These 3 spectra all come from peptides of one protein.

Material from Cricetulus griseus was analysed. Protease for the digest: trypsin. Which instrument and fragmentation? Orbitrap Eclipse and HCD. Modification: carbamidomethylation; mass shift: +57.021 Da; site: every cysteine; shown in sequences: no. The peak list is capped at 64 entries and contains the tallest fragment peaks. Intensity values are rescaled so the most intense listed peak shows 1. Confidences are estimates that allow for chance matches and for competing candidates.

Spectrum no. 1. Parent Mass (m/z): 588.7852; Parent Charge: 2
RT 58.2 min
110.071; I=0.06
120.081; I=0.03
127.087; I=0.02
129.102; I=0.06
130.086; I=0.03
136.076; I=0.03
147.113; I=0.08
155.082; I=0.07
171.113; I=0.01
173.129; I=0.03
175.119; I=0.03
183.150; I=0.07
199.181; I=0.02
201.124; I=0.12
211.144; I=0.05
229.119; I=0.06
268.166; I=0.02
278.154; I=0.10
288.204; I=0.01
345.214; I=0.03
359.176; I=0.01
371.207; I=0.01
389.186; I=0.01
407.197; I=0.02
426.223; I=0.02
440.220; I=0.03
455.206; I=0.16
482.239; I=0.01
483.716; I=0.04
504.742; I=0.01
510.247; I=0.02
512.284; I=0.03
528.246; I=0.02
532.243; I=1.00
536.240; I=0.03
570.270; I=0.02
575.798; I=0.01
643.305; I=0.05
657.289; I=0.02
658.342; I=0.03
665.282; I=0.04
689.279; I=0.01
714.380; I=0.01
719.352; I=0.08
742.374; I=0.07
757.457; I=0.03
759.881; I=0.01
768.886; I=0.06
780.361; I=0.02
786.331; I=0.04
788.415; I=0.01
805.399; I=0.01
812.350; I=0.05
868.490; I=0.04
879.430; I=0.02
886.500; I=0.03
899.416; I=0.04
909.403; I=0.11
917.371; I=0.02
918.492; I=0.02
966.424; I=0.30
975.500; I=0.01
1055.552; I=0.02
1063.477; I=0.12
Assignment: IPGPFEEEMK (confident)
Peak assignments:
110.071; I=0.06 "?"
120.081; I=0.03 "imm F"
127.087; I=0.02 "internal-PG-CO"
129.102; I=0.06 "y1-H2O"
130.086; I=0.03 "y1-NH3"
136.076; I=0.03 "?"
147.113; I=0.08 "y1"
155.082; I=0.07 "internal-PG"
171.113; I=0.01 "?"
173.129; I=0.03 "?"
175.119; I=0.03 "?"
183.150; I=0.07 "a2"
199.181; I=0.02 "?"
201.124; I=0.12 "?"
211.144; I=0.05 "b2"
229.119; I=0.06 "?"
268.166; I=0.02 "b3"
278.154; I=0.10 "y2"
288.204; I=0.01 "?"
345.214; I=0.03 "?"
359.176; I=0.01 "?"
371.207; I=0.01 "?"
389.186; I=0.01 "y3-H2O"
407.197; I=0.02 "y3"
426.223; I=0.02 "?"
440.220; I=0.03 "?"
455.206; I=0.16 "y7(2+)"
482.239; I=0.01 "?"
483.716; I=0.04 "y8(2+)"
504.742; I=0.01 "?"
510.247; I=0.02 "?"
512.284; I=0.03 "b5"
528.246; I=0.02 "internal-PGPFE"
532.243; I=1.00 "y9(2+)"
536.240; I=0.03 "y4"
570.270; I=0.02 "?"
575.798; I=0.01 "?"
643.305; I=0.05 "?"
657.289; I=0.02 "internal-PGPFEE"
658.342; I=0.03 "?"
665.282; I=0.04 "y5"
689.279; I=0.01 "?"
714.380; I=0.01 "?"
719.352; I=0.08 "?"
742.374; I=0.07 "?"
757.457; I=0.03 "?"
759.881; I=0.01 "?"
768.886; I=0.06 "?"
780.361; I=0.02 "?"
786.331; I=0.04 "?"
788.415; I=0.01 "?"
805.399; I=0.01 "?"
812.350; I=0.05 "y6"
868.490; I=0.04 "?"
879.430; I=0.02 "?"
886.500; I=0.03 "?"
899.416; I=0.04 "b8"
909.403; I=0.11 "y7"
917.371; I=0.02 "?"
918.492; I=0.02 "?"
966.424; I=0.30 "y8"
975.500; I=0.01 "?"
1055.552; I=0.02 "?"
1063.477; I=0.12 "y9"

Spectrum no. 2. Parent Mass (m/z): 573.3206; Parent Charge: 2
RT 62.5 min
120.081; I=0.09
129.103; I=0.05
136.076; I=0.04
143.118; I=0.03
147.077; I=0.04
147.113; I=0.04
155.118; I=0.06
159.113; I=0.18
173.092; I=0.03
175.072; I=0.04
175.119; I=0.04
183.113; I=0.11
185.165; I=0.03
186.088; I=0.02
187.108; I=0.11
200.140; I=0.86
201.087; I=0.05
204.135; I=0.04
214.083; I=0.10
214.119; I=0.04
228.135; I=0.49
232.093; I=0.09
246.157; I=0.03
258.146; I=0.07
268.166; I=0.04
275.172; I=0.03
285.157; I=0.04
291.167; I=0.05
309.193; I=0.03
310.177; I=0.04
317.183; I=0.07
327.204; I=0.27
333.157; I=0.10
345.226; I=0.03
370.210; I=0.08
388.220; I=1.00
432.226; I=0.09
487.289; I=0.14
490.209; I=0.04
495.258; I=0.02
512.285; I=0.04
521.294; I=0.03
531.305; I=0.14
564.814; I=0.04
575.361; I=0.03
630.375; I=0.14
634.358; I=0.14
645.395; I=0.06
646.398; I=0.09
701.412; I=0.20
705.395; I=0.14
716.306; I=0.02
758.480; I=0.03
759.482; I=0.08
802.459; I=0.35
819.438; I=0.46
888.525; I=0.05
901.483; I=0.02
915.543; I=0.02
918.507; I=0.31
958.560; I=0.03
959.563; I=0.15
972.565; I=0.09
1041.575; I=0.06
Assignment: NLVNAFVPSGK (confident)
Peak assignments:
120.081; I=0.09 "imm F"
129.103; I=0.05 "y1-H2O"
136.076; I=0.04 "?"
143.118; I=0.03 "?"
147.077; I=0.04 "?"
147.113; I=0.04 "y1"
155.118; I=0.06 "?"
159.113; I=0.18 "?"
173.092; I=0.03 "?"
175.072; I=0.04 "?"
175.119; I=0.04 "?"
183.113; I=0.11 "?"
185.165; I=0.03 "?"
186.088; I=0.02 "internal-NA"
187.108; I=0.11 "y2-NH3"
200.140; I=0.86 "a2"
201.087; I=0.05 "?"
204.135; I=0.04 "y2"
214.083; I=0.10 "?"
214.119; I=0.04 "internal-VN"
228.135; I=0.49 "b2"
232.093; I=0.09 "?"
246.157; I=0.03 "?"
258.146; I=0.07 "?"
268.166; I=0.04 "?"
275.172; I=0.03 "?"
285.157; I=0.04 "internal-VNA"
291.167; I=0.05 "y3"
309.193; I=0.03 "b3-H2O"
310.177; I=0.04 "b3-NH3"
317.183; I=0.07 "?"
327.204; I=0.27 "b3"
333.157; I=0.10 "internal-NAF"
345.226; I=0.03 "?"
370.210; I=0.08 "y4-H2O"
388.220; I=1.00 "y4"
432.226; I=0.09 "internal-VNAF"
487.289; I=0.14 "y5"
490.209; I=0.04 "?"
495.258; I=0.02 "b5-NH3"
512.285; I=0.04 "b5"
521.294; I=0.03 "?"
531.305; I=0.14 "?"
564.814; I=0.04 "?"
575.361; I=0.03 "?"
630.375; I=0.14 "?"
634.358; I=0.14 "y6"
645.395; I=0.06 "?"
646.398; I=0.09 "?"
701.412; I=0.20 "?"
705.395; I=0.14 "y7"
716.306; I=0.02 "?"
758.480; I=0.03 "?"
759.482; I=0.08 "?"
802.459; I=0.35 "?"
819.438; I=0.46 "y8"
888.525; I=0.05 "?"
901.483; I=0.02 "y9-NH3"
915.543; I=0.02 "?"
918.507; I=0.31 "y9"
958.560; I=0.03 "?"
959.563; I=0.15 "?"
972.565; I=0.09 "?"
1041.575; I=0.06 "?"
Looks chimeric with: SSGLTAVWVAR, 2+, precursor 573.82. Ions: b2 175.072, y1 175.119, b3 232.093, y2 246.157, y3 345.226, y4 531.305, y5 630.375, y6 701.412, y7 802.459, y8 915.543, y9 972.565

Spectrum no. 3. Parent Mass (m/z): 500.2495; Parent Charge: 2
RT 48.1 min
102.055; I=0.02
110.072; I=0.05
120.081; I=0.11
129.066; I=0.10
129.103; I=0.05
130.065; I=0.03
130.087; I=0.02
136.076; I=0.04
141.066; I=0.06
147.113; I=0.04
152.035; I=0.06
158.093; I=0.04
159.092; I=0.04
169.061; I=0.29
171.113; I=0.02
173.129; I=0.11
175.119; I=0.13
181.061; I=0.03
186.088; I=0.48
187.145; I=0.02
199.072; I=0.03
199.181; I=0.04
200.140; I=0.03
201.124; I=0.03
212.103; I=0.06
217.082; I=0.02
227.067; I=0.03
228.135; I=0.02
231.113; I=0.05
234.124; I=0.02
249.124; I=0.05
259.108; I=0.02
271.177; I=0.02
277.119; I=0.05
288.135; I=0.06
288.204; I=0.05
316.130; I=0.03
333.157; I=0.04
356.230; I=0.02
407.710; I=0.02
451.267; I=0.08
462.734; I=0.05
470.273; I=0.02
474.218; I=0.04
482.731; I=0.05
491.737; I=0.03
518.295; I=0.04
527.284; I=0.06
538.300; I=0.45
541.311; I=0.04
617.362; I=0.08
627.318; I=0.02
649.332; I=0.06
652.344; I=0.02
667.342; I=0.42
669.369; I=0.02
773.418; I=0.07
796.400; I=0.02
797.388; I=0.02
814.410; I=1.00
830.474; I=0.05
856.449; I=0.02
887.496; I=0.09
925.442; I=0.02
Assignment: GQFESYLR (confident)
Peak assignments:
102.055; I=0.02 "imm E"
110.072; I=0.05 "?"
120.081; I=0.11 "imm F"
129.066; I=0.10 "?"
129.103; I=0.05 "?"
130.065; I=0.03 "?"
130.087; I=0.02 "?"
136.076; I=0.04 "imm Y"
141.066; I=0.06 "?"
147.113; I=0.04 "?"
152.035; I=0.06 "?"
158.093; I=0.04 "a2"
159.092; I=0.04 "?"
169.061; I=0.29 "b2-NH3"
171.113; I=0.02 "?"
173.129; I=0.11 "?"
175.119; I=0.13 "y1"
181.061; I=0.03 "?"
186.088; I=0.48 "b2"
187.145; I=0.02 "?"
199.072; I=0.03 "internal-ES-H2O"
199.181; I=0.04 "?"
200.140; I=0.03 "?"
201.124; I=0.03 "?"
212.103; I=0.06 "?"
217.082; I=0.02 "internal-ES"
227.067; I=0.03 "?"
228.135; I=0.02 "?"
231.113; I=0.05 "?"
234.124; I=0.02 "?"
249.124; I=0.05 "internal-FE-CO"
259.108; I=0.02 "internal-FE-H2O"
271.177; I=0.02 "y2-NH3"
277.119; I=0.05 "internal-FE"
288.135; I=0.06 "?"
288.204; I=0.05 "y2"
316.130; I=0.03 "b3-NH3"
333.157; I=0.04 "b3"
356.230; I=0.02 "?"
407.710; I=0.02 "y6(2+)"
451.267; I=0.08 "y3"
462.734; I=0.05 "y7-H2O(2+)"
470.273; I=0.02 "?"
474.218; I=0.04 "?"
482.731; I=0.05 "?"
491.737; I=0.03 "p-NH3(2+)"
518.295; I=0.04 "?"
527.284; I=0.06 "?"
538.300; I=0.45 "y4"
541.311; I=0.04 "?"
617.362; I=0.08 "?"
627.318; I=0.02 "?"
649.332; I=0.06 "y5-H2O"
652.344; I=0.02 "?"
667.342; I=0.42 "y5"
669.369; I=0.02 "?"
773.418; I=0.07 "?"
796.400; I=0.02 "y6-H2O"
797.388; I=0.02 "y6-NH3"
814.410; I=1.00 "y6"
830.474; I=0.05 "?"
856.449; I=0.02 "?"
887.496; I=0.09 "?"
925.442; I=0.02 "y7-NH3"

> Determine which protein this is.
Acid ceramidase (Asah1, A0A9J7EZ11).

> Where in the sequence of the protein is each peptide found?
NLVNAFVPSGK (137-147), IPGPFEEEMK (163-172), GQFESYLR (434-441).

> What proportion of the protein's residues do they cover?
29 of the 450 residues, or 6%.